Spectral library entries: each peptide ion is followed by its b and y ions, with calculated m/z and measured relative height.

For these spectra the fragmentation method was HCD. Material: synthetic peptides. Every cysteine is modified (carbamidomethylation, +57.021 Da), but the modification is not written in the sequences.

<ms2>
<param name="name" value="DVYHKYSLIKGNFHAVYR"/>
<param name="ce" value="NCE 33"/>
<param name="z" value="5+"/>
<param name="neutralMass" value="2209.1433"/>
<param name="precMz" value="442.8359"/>
<ms2>
  <Peak mz="175.119" intensity="31" ann="y1"/>
  <Peak mz="215.103" intensity="11" ann="b2"/>
  <Peak mz="323.177" intensity="28" ann="y5++"/>
  <Peak mz="338.182" intensity="39" ann="y2"/>
  <Peak mz="364.530" intensity="6" ann="y9+++"/>
  <Peak mz="396.711" intensity="8" ann="y6++"/>
  <Peak mz="402.224" intensity="9" ann="y10+++"/>
  <Peak mz="437.251" intensity="52" ann="y3"/>
  <Peak mz="453.733" intensity="5" ann="y7++"/>
  <Peak mz="468.930" intensity="11" ann="y12+++"/>
  <Peak mz="482.243" intensity="54" ann="y8++"/>
  <Peak mz="508.288" intensity="100" ann="y4"/>
  <Peak mz="523.284" intensity="7" ann="y13+++"/>
  <Peak mz="546.291" intensity="93" ann="y9++"/>
  <Peak mz="560.295" intensity="8" ann="b9++"/>
  <Peak mz="565.982" intensity="19" ann="y14+++"/>
  <Peak mz="602.833" intensity="20" ann="y10++"/>
  <Peak mz="611.669" intensity="10" ann="y15+++"/>
  <Peak mz="645.347" intensity="26" ann="y5"/>
  <Peak mz="659.375" intensity="5" ann="y11++"/>
  <Peak mz="702.891" intensity="13" ann="y12++"/>
  <Peak mz="784.423" intensity="10" ann="y13++"/>
  <Peak mz="792.415" intensity="16" ann="y6"/>
  <Peak mz="848.470" intensity="4" ann="y14++"/>
  <Peak mz="906.458" intensity="7" ann="y7"/>
  <Peak mz="963.480" intensity="22" ann="y8"/>
  <Peak mz="1091.574" intensity="4" ann="y9"/>
</ms2>
</ms2>

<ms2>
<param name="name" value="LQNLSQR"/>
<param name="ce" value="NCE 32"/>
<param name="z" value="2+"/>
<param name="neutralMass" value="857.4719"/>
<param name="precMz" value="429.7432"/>
<ms2>
  <Peak mz="175.119" intensity="15" ann="y1"/>
  <Peak mz="242.150" intensity="18" ann="b2"/>
  <Peak mz="303.178" intensity="6" ann="y2"/>
  <Peak mz="356.193" intensity="5" ann="b3"/>
  <Peak mz="390.210" intensity="24" ann="y3"/>
  <Peak mz="503.294" intensity="16" ann="y4"/>
  <Peak mz="617.337" intensity="100" ann="y5"/>
  <Peak mz="745.395" intensity="14" ann="y6"/>
</ms2>
</ms2>

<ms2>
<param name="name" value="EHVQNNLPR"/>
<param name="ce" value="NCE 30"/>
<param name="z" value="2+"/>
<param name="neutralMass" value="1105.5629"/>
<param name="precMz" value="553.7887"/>
<ms2>
  <Peak mz="175.119" intensity="4" ann="y1"/>
  <Peak mz="267.109" intensity="71" ann="b2"/>
  <Peak mz="272.172" intensity="32" ann="y2"/>
  <Peak mz="366.177" intensity="28" ann="b3"/>
  <Peak mz="385.256" intensity="7" ann="y3"/>
  <Peak mz="489.267" intensity="33" ann="y8++"/>
  <Peak mz="494.236" intensity="3" ann="b4"/>
  <Peak mz="499.299" intensity="9" ann="y4"/>
  <Peak mz="608.279" intensity="2" ann="b5"/>
  <Peak mz="613.342" intensity="31" ann="y5"/>
  <Peak mz="722.322" intensity="2" ann="b6"/>
  <Peak mz="741.400" intensity="91" ann="y6"/>
  <Peak mz="835.406" intensity="4" ann="b7"/>
  <Peak mz="840.469" intensity="100" ann="y7"/>
</ms2>
</ms2>

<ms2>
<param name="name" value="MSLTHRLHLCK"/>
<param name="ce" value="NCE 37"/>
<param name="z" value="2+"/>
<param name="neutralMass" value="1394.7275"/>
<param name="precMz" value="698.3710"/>
<ms2>
  <Peak mz="147.113" intensity="22" ann="y1"/>
  <Peak mz="219.080" intensity="21" ann="b2"/>
  <Peak mz="307.143" intensity="100" ann="y2"/>
  <Peak mz="420.228" intensity="20" ann="y3"/>
  <Peak mz="488.761" intensity="26" ann="b8++"/>
  <Peak mz="545.303" intensity="6" ann="b9++"/>
  <Peak mz="557.286" intensity="12" ann="y4"/>
  <Peak mz="632.851" intensity="6" ann="y10++"/>
  <Peak mz="726.372" intensity="21" ann="b6"/>
  <Peak mz="826.472" intensity="14" ann="y6"/>
  <Peak mz="839.456" intensity="12" ann="b7"/>
  <Peak mz="963.531" intensity="18" ann="y7"/>
  <Peak mz="976.515" intensity="29" ann="b8"/>
  <Peak mz="1064.578" intensity="24" ann="y8"/>
  <Peak mz="1089.599" intensity="7" ann="b9"/>
  <Peak mz="1264.694" intensity="6" ann="y10"/>
</ms2>
</ms2>

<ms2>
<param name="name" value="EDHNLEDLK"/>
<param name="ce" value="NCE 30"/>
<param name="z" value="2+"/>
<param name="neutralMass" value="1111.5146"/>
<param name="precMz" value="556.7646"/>
<ms2>
  <Peak mz="147.113" intensity="54" ann="y1"/>
  <Peak mz="260.197" intensity="100" ann="y2"/>
  <Peak mz="375.224" intensity="9" ann="y3"/>
  <Peak mz="382.136" intensity="17" ann="b3"/>
  <Peak mz="434.730" intensity="40" ann="y7++"/>
  <Peak mz="492.243" intensity="16" ann="y8++"/>
  <Peak mz="496.179" intensity="12" ann="b4"/>
  <Peak mz="504.266" intensity="8" ann="y4"/>
  <Peak mz="609.263" intensity="30" ann="b5"/>
  <Peak mz="617.350" intensity="13" ann="y5"/>
  <Peak mz="731.393" intensity="29" ann="y6"/>
  <Peak mz="738.305" intensity="10" ann="b6"/>
  <Peak mz="853.332" intensity="48" ann="b7"/>
  <Peak mz="868.452" intensity="7" ann="y7"/>
  <Peak mz="966.416" intensity="10" ann="b8"/>
  <Peak mz="983.479" intensity="2" ann="y8"/>
</ms2>
</ms2>

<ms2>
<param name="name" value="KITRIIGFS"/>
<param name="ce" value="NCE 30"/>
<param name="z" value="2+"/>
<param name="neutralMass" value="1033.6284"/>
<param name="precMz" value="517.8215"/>
<ms2>
  <Peak mz="106.050" intensity="32" ann="y1"/>
  <Peak mz="242.186" intensity="14" ann="b2"/>
  <Peak mz="253.118" intensity="32" ann="y2"/>
  <Peak mz="306.713" intensity="5" ann="b5++"/>
  <Peak mz="310.140" intensity="10" ann="y3"/>
  <Peak mz="363.255" intensity="32" ann="b6++"/>
  <Peak mz="391.766" intensity="16" ann="b7++"/>
  <Peak mz="423.224" intensity="6" ann="y4"/>
  <Peak mz="465.300" intensity="92" ann="b8++"/>
  <Peak mz="499.335" intensity="8" ann="b4"/>
  <Peak mz="612.419" intensity="11" ann="b5"/>
  <Peak mz="692.409" intensity="5" ann="y6"/>
  <Peak mz="725.503" intensity="25" ann="b6"/>
  <Peak mz="782.525" intensity="27" ann="b7"/>
  <Peak mz="793.457" intensity="100" ann="y7"/>
  <Peak mz="906.541" intensity="67" ann="y8"/>
  <Peak mz="929.593" intensity="17" ann="b8"/>
</ms2>
</ms2>

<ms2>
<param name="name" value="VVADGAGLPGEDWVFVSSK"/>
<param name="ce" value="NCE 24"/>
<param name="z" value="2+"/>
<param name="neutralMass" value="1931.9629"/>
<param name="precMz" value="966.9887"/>
<ms2>
  <Peak mz="199.144" intensity="4" ann="b2"/>
  <Peak mz="234.145" intensity="1" ann="y2"/>
  <Peak mz="270.181" intensity="2" ann="b3"/>
  <Peak mz="321.177" intensity="9" ann="y3"/>
  <Peak mz="385.208" intensity="3" ann="b4"/>
  <Peak mz="420.245" intensity="3" ann="y4"/>
  <Peak mz="442.230" intensity="3" ann="b5"/>
  <Peak mz="513.267" intensity="7" ann="b6"/>
  <Peak mz="567.314" intensity="7" ann="y5"/>
  <Peak mz="570.288" intensity="8" ann="b7"/>
  <Peak mz="625.806" intensity="3" ann="y11++"/>
  <Peak mz="666.382" intensity="2" ann="y6"/>
  <Peak mz="683.372" intensity="26" ann="b8"/>
  <Peak mz="852.461" intensity="2" ann="y7"/>
  <Peak mz="867.920" intensity="2" ann="y17++"/>
  <Peak mz="966.489" intensity="3" ann="b11"/>
  <Peak mz="967.488" intensity="9" ann="y8"/>
  <Peak mz="1153.552" intensity="2" ann="y10"/>
  <Peak mz="1250.605" intensity="100" ann="y11"/>
  <Peak mz="1363.689" intensity="4" ann="y12"/>
  <Peak mz="1420.711" intensity="14" ann="y13"/>
  <Peak mz="1491.748" intensity="2" ann="y14"/>
  <Peak mz="1548.769" intensity="3" ann="y15"/>
  <Peak mz="1612.801" intensity="1" ann="b16"/>
  <Peak mz="1663.796" intensity="1" ann="y16"/>
  <Peak mz="1734.833" intensity="2" ann="y17"/>
</ms2>
</ms2>

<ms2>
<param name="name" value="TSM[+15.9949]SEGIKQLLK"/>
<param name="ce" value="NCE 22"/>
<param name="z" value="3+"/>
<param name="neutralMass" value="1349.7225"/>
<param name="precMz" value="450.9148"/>
<ms2>
  <Peak mz="147.113" intensity="6" ann="y1"/>
  <Peak mz="189.087" intensity="23" ann="b2"/>
  <Peak mz="400.274" intensity="9" ann="y7++"/>
  <Peak mz="508.311" intensity="23" ann="y9++"/>
  <Peak mz="581.829" intensity="100" ann="y10++"/>
  <Peak mz="625.345" intensity="79" ann="y11++"/>
  <Peak mz="629.434" intensity="2" ann="y5"/>
</ms2>
</ms2>

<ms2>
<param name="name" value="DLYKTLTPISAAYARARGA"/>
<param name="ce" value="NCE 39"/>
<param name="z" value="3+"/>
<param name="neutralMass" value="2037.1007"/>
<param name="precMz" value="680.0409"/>
<ms2>
  <Peak mz="229.118" intensity="23" ann="b2"/>
  <Peak mz="303.178" intensity="2" ann="y3"/>
  <Peak mz="374.215" intensity="5" ann="y4"/>
  <Peak mz="392.182" intensity="4" ann="b3"/>
  <Peak mz="418.230" intensity="2" ann="y8++"/>
  <Peak mz="453.749" intensity="3" ann="y9++"/>
  <Peak mz="497.265" intensity="6" ann="y10++"/>
  <Peak mz="520.277" intensity="1" ann="b4"/>
  <Peak mz="523.300" intensity="2" ann="b9++"/>
  <Peak mz="530.316" intensity="1" ann="y5"/>
  <Peak mz="553.807" intensity="4" ann="y11++"/>
  <Peak mz="566.816" intensity="9" ann="b10++"/>
  <Peak mz="601.353" intensity="2" ann="y6"/>
  <Peak mz="602.335" intensity="87" ann="y12++"/>
  <Peak mz="621.324" intensity="6" ann="b5"/>
  <Peak mz="652.857" intensity="48" ann="y13++"/>
  <Peak mz="709.399" intensity="48" ann="y14++"/>
  <Peak mz="759.923" intensity="100" ann="y15++"/>
  <Peak mz="764.416" intensity="3" ann="y7"/>
  <Peak mz="823.970" intensity="33" ann="y16++"/>
  <Peak mz="835.453" intensity="5" ann="y8"/>
  <Peak mz="905.502" intensity="8" ann="y17++"/>
  <Peak mz="906.490" intensity="6" ann="y9"/>
  <Peak mz="993.522" intensity="8" ann="y10"/>
  <Peak mz="1106.607" intensity="3" ann="y11"/>
  <Peak mz="1203.659" intensity="12" ann="y12"/>
  <Peak mz="1304.707" intensity="2" ann="y13"/>
</ms2>
</ms2>

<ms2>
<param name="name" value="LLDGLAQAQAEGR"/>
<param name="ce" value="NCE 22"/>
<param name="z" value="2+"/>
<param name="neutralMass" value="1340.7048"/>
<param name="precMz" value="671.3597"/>
<ms2>
  <Peak mz="175.119" intensity="5" ann="y1"/>
  <Peak mz="227.175" intensity="45" ann="b2"/>
  <Peak mz="232.140" intensity="34" ann="y2"/>
  <Peak mz="342.202" intensity="29" ann="b3"/>
  <Peak mz="361.183" intensity="19" ann="y3"/>
  <Peak mz="399.224" intensity="52" ann="b4"/>
  <Peak mz="415.709" intensity="3" ann="y8++"/>
  <Peak mz="432.220" intensity="38" ann="y4"/>
  <Peak mz="472.251" intensity="2" ann="y9++"/>
  <Peak mz="500.762" intensity="5" ann="y10++"/>
  <Peak mz="512.308" intensity="44" ann="b5"/>
  <Peak mz="558.276" intensity="45" ann="y11++"/>
  <Peak mz="560.279" intensity="37" ann="y5"/>
  <Peak mz="583.345" intensity="30" ann="b6"/>
  <Peak mz="614.818" intensity="18" ann="y12++"/>
  <Peak mz="631.316" intensity="65" ann="y6"/>
  <Peak mz="711.404" intensity="19" ann="b7"/>
  <Peak mz="759.374" intensity="64" ann="y7"/>
  <Peak mz="782.441" intensity="11" ann="b8"/>
  <Peak mz="830.411" intensity="100" ann="y8"/>
  <Peak mz="910.499" intensity="8" ann="b9"/>
  <Peak mz="943.496" intensity="8" ann="y9"/>
  <Peak mz="981.536" intensity="4" ann="b10"/>
  <Peak mz="1000.517" intensity="18" ann="y10"/>
  <Peak mz="1110.579" intensity="6" ann="b11"/>
  <Peak mz="1115.544" intensity="39" ann="y11"/>
  <Peak mz="1228.628" intensity="1" ann="y12"/>
</ms2>
</ms2>